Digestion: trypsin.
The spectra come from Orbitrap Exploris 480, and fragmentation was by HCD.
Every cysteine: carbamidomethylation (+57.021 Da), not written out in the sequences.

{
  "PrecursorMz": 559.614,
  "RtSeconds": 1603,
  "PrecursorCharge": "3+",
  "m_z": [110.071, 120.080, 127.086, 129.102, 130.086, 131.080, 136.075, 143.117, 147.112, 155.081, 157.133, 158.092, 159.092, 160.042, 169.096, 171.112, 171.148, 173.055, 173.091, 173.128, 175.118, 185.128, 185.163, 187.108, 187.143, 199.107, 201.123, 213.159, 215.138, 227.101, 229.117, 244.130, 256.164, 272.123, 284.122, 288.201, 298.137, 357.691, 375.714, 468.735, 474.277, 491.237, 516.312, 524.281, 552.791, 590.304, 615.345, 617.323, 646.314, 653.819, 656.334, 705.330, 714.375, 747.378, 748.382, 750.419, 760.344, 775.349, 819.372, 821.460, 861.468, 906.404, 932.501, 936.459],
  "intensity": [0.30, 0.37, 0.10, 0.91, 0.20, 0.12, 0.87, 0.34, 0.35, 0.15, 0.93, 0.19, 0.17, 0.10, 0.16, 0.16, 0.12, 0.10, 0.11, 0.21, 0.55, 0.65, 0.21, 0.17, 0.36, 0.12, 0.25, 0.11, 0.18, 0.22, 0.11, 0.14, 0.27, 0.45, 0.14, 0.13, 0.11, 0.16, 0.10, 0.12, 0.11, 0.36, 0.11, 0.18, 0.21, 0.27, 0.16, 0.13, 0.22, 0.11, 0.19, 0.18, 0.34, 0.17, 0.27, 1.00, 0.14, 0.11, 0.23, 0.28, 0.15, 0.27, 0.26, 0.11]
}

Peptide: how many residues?
Residues: 16.

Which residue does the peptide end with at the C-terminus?
Arginine, i.e. R.

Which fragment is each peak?
y1 +R (175.12), y2 +L (288.20), y4 +DI (516.31), y6 +PH (750.42), y6 2+ (375.71), y7 +A (821.46), y9 2+ +PE (524.28), y10 2+ +G (552.79), y12 2+ +SD (653.82), b2 +GD (173.06), b3 +V (272.12), y1-NH3 (158.09), a3 (244.13), GPE internal (284.12), PEA internal (298.14), imm(H) (110.07)

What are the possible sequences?
GDVVSDGPEAPHDILR (confident)

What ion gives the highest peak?
You are looking at y6 at m/z 750.419, which corresponds to the last 6 residues (PHDILR), charge 1+.

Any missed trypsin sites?
None.